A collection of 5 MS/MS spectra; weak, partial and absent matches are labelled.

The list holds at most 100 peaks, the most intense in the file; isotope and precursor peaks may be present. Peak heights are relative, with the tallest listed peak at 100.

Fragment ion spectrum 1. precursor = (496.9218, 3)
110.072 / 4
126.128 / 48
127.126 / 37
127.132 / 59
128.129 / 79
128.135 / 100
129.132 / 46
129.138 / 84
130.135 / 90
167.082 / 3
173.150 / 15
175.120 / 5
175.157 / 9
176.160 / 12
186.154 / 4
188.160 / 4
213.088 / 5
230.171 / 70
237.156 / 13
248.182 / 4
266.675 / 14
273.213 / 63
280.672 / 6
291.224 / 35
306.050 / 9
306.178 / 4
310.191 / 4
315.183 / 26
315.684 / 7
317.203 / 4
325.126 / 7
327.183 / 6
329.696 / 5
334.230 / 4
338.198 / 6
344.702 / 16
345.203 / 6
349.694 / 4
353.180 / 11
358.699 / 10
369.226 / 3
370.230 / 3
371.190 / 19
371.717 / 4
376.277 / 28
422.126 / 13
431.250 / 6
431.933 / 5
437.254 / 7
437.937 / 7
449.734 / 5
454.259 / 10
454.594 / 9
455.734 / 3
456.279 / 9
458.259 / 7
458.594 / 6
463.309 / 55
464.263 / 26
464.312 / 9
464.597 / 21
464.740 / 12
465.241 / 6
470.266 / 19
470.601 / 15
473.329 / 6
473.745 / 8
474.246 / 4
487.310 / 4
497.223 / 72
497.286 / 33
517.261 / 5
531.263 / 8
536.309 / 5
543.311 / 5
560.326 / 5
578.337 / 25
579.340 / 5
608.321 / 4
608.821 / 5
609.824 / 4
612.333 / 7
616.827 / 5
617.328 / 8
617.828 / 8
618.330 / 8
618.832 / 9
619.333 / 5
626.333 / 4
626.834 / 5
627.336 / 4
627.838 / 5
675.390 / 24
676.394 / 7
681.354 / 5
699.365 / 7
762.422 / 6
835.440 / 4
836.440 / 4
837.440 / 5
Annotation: 126.128 reporter ion, 127.126 reporter ion, 127.132 reporter ion, 128.129 reporter ion, 128.135 reporter ion, 129.132 reporter ion, 129.138 reporter ion, 130.135 reporter ion, 230.171 whole tag, 237.156 b2(2+), 280.672 b3(2+), 315.183 b4-98(2+), 315.684 b4-98(2+) isotope, 317.203 b1, 338.198 y4(2+), 358.699 b5-98(2+), 376.277 y1, 456.279 b2-17, 463.309 y2, 464.263 precursor-98(3+), 464.312 y2 isotope, 464.597 precursor-98(3+) isotope, 464.740 b7-98(2+), 465.241 b7-98(2+) isotope, 543.311 b3-17, 560.326 y3-18, 578.337 y3, 579.340 y3 isotope, 675.390 y4, 676.394 y4 isotope, 762.422 y5
Ranked matches:
- [TMT6plex]-SRSS[Phospho]SPDSK[TMT6plex] (favoured)
- [TMT6plex]-SRSSS[Phospho]PDSK[TMT6plex] (outside chance)
Too few site-determining ions to place the modification firmly.

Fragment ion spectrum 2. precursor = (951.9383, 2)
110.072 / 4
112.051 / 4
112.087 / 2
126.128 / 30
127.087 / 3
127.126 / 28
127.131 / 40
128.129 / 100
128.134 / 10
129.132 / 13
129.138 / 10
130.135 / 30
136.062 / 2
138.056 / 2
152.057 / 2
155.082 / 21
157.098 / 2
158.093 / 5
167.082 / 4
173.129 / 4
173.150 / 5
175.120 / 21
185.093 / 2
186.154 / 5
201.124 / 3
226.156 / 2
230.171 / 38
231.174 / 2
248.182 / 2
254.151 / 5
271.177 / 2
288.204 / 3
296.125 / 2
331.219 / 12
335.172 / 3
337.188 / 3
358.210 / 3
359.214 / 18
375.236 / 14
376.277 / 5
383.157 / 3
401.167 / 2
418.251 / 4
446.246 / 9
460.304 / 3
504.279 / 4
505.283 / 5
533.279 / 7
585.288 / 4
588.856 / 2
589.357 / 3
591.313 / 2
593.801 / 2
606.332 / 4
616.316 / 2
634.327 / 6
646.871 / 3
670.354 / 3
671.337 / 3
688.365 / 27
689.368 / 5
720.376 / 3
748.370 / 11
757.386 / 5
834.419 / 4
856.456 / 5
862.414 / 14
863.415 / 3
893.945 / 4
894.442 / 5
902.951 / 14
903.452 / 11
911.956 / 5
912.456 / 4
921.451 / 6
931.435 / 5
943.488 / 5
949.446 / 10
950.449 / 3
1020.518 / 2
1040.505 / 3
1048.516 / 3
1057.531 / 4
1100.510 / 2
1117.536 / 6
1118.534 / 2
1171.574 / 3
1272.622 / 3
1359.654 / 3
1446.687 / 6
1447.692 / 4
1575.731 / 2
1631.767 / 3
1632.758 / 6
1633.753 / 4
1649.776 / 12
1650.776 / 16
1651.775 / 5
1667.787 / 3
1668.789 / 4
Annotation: 112.087 imm R-17, 126.128 reporter ion, 127.126 reporter ion, 127.131 reporter ion, 128.129 reporter ion, 128.134 reporter ion, 129.132 reporter ion, 129.138 reporter ion, 130.135 reporter ion, 157.098 int(PS-28), 158.093 y1-17, 167.082 int(PS-18), 173.129 int(SL-28), 175.120 y1, 185.093 int(PS), 201.124 int(SL), 230.171 whole tag, 231.174 whole tag isotope, 271.177 y2-17, 288.204 y2, 331.219 a1, 358.210 y3-17, 359.214 b1, 375.236 y3, 401.167 int(PSES), 418.251 a2, 446.246 b2, 504.279 y4, 505.283 a3, 533.279 b3, 591.313 y5, 606.332 a4, 616.316 b4-18, 634.327 b4, 670.354 y6-18, 671.337 y6-17, 688.365 y6, 689.368 y6 isotope, 720.376 a5, 748.370 b5, 757.386 y7-98, 834.419 a6, 856.456 y8-98, 862.414 b6, 863.415 b6 isotope, 902.951 precursor-98(2+), 903.452 precursor-98(2+) isotope, 921.451 a7, 931.435 b7-18, 943.488 y9-98, 949.446 b7, 950.449 b7 isotope, 1020.518 a8, 1048.516 b8, 1057.531 y10-98, 1117.536 b9-98, 1118.534 b9-98 isotope, 1171.574 y11-98, 1272.622 y12-98, 1359.654 y13-98, 1446.687 y14-98, 1447.692 y14-98 isotope
Ranked matches:
- [TMT6plex]-ESSTNNSVS[Phospho]PSESLR (secure)
Chemical formula: C70[13C]4H125N21[15N]O34P
Calculated mass: 1901.8571 Da
Matched intensity: 79%

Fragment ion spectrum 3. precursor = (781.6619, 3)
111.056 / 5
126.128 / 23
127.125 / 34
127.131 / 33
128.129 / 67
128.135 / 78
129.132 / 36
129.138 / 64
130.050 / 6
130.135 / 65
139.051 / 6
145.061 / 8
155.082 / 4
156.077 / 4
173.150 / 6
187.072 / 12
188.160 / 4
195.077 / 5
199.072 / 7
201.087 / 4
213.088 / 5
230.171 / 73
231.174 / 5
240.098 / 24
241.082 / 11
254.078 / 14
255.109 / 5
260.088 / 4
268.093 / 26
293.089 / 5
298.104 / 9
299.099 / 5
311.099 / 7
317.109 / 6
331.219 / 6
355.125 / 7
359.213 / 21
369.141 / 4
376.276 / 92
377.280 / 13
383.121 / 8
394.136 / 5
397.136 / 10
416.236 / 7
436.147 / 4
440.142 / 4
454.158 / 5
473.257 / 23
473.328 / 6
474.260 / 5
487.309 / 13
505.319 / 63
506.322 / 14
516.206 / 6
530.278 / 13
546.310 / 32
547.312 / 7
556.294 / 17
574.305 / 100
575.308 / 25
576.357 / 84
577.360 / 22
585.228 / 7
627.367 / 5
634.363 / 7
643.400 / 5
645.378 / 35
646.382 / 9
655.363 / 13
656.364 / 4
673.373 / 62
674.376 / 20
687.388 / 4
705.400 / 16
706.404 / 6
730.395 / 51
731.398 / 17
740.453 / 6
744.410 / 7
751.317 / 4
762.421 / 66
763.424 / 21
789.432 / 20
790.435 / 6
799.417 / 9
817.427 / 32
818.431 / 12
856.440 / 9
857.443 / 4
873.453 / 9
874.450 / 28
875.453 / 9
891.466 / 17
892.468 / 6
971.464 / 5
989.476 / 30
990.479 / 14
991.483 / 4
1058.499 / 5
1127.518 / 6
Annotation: 126.128 reporter ion, 127.125 reporter ion, 127.131 reporter ion, 128.129 reporter ion, 128.135 reporter ion, 129.132 reporter ion, 129.138 reporter ion, 130.135 reporter ion, 145.061 int(GS), 187.072 int(EG), 201.087 int(EA), 230.171 whole tag, 231.174 whole tag isotope, 260.088 int(SGD), 317.109 int(GSGD), 331.219 a1, 359.213 b1, 376.276 y1, 377.280 y1 isotope, 416.236 b2, 473.257 b3, 474.260 b3 isotope, 487.309 y2-18, 505.319 y2, 506.322 y2 isotope, 546.310 a4, 547.312 a4 isotope, 556.294 b4-18, 574.305 b4, 575.308 b4 isotope, 576.357 y3, 577.360 y3 isotope, 645.378 a5, 646.382 a5 isotope, 655.363 b5-18, 656.364 b5-18 isotope, 673.373 b5, 674.376 b5 isotope, 687.388 y4-18, 705.400 y4, 706.404 y4 isotope, 730.395 b6, 731.398 b6 isotope, 744.410 y5-18, 762.421 y5, 763.424 y5 isotope, 789.432 a7, 790.435 a7 isotope, 799.417 b7-18, 817.427 b7, 818.431 b7 isotope, 856.440 b8-18, 857.443 b8-18 isotope, 873.453 y6-18, 874.450 b8, 875.453 b8 isotope, 891.466 y6, 892.468 y6 isotope, 971.464 b9-18, 989.476 b9, 990.479 b9 isotope, 991.483 b9 2nd isotope, 1058.499 b10-98
Ranked matches:
- [TMT6plex]-EGGTVGSGDS[Phospho]S[Phospho]EEGEAEK[TMT6plex] (secure)
Chemical formula: C82[13C]8H147N21[15N]2O45P2
Calculated mass: 2341.9606 Da
Matched intensity: 86%

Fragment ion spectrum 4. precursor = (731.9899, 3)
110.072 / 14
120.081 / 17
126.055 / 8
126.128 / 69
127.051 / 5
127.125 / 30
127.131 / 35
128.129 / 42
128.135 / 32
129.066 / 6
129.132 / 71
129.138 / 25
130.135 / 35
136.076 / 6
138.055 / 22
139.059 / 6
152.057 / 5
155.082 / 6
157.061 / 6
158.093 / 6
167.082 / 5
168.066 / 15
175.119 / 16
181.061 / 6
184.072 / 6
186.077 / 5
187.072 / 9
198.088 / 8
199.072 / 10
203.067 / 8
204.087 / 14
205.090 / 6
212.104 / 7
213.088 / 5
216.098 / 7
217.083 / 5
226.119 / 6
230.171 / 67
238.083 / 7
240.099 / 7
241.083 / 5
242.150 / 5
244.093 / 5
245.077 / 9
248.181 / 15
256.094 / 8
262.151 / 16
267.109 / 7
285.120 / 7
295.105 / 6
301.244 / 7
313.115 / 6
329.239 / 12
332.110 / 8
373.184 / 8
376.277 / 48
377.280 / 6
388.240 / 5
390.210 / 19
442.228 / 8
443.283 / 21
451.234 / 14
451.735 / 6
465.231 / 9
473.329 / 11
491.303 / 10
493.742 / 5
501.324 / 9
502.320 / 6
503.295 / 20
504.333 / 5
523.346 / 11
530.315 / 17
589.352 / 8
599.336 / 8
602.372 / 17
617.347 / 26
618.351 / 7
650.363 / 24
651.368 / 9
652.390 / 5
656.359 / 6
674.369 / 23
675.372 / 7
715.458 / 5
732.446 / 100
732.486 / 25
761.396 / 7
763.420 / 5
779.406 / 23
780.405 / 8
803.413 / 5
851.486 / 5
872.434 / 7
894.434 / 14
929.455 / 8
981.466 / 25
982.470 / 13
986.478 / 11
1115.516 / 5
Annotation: 120.081 imm F, 126.128 reporter ion, 127.125 reporter ion, 127.131 reporter ion, 128.129 reporter ion, 128.135 reporter ion, 129.132 reporter ion, 129.138 reporter ion, 130.135 reporter ion, 158.093 y1-17, 175.119 y1, 230.171 whole tag, 244.093 int(GGE), 262.151 y2, 301.244 a1, 329.239 b1, 332.110 int(ESD), 373.184 y3-17, 390.210 y3, 443.283 b2, 502.320 a3, 503.295 y4, 530.315 b3, 589.352 a4, 599.336 b4-18, 617.347 b4, 618.351 b4 isotope, 650.363 y5, 651.368 y5 isotope, 656.359 b5-18, 674.369 b5, 675.372 b5 isotope, 761.396 y6-18, 779.406 y6, 780.405 y6 isotope, 803.413 b6, 872.434 b7-98, 894.434 y7, 929.455 b8-98, 981.466 y8, 982.470 y8 isotope, 986.478 b9-98, 1115.516 b10-98
Ranked matches:
- [TMT6plex]-VNSSGES[Phospho]GGESDEFLQSR (secure)
Chemical formula: C83[13C]4H138N24[15N]O39P
Calculated mass: 2192.9426 Da
Matched intensity: 58%

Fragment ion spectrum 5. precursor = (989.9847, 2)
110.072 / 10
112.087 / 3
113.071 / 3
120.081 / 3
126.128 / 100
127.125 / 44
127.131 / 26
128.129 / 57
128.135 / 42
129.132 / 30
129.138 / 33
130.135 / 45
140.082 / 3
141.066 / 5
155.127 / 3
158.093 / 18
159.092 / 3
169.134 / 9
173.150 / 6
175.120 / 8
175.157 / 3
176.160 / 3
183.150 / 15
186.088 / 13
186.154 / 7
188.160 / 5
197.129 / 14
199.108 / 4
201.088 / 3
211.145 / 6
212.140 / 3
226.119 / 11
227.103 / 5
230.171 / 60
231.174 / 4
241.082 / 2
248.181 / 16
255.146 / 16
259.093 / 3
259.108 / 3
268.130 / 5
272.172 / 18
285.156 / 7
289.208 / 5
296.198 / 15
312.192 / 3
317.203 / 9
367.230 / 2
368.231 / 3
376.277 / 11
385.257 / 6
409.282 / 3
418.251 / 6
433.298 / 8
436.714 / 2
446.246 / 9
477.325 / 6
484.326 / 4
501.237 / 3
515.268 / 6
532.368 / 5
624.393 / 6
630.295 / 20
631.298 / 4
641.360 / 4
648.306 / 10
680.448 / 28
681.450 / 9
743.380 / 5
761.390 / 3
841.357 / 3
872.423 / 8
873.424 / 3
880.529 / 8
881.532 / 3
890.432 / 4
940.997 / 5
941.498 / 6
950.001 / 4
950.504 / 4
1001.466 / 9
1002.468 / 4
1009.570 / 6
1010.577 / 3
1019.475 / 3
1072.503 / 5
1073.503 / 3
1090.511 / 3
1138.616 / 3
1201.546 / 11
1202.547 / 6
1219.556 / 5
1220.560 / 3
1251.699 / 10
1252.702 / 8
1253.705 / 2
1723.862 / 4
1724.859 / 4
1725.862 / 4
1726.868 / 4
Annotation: 112.087 imm R-17, 126.128 reporter ion, 127.125 reporter ion, 127.131 reporter ion, 128.129 reporter ion, 128.135 reporter ion, 129.132 reporter ion, 129.138 reporter ion, 130.135 reporter ion, 158.093 y1-17, 175.120 y1, 230.171 whole tag, 231.174 whole tag isotope, 255.146 y2-17, 272.172 y2, 289.208 a1, 296.198 int(PVV), 317.203 b1, 368.231 y3-17, 385.257 y3, 409.282 int(PVVI), 418.251 a2, 446.246 b2, 484.326 y4, 515.268 b3-98, 630.295 b4-98, 631.298 b4-98 isotope, 680.448 y6, 681.450 y6 isotope, 743.380 b5-98, 841.357 b5, 872.423 b6-98, 873.424 b6-98 isotope, 880.529 y8, 881.532 y8 isotope, 940.997 precursor-98(2+), 941.498 precursor-98(2+) isotope, 1001.466 b7-98, 1002.468 b7-98 isotope, 1009.570 y9, 1010.577 y9 isotope, 1072.503 b8-98, 1073.503 b8-98 isotope, 1138.616 y10, 1201.546 b9-98, 1202.547 b9-98 isotope, 1251.699 y11, 1252.702 y11 isotope, 1253.705 y11 2nd isotope
Ranked matches:
- [TMT6plex]-SES[Phospho]DLEEAEPVVIPR (secure)
Chemical formula: C79[13C]4H137N19[15N]O33P
Calculated mass: 1977.9499 Da
Matched intensity: 73%

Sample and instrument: Organism(s): Mus musculus.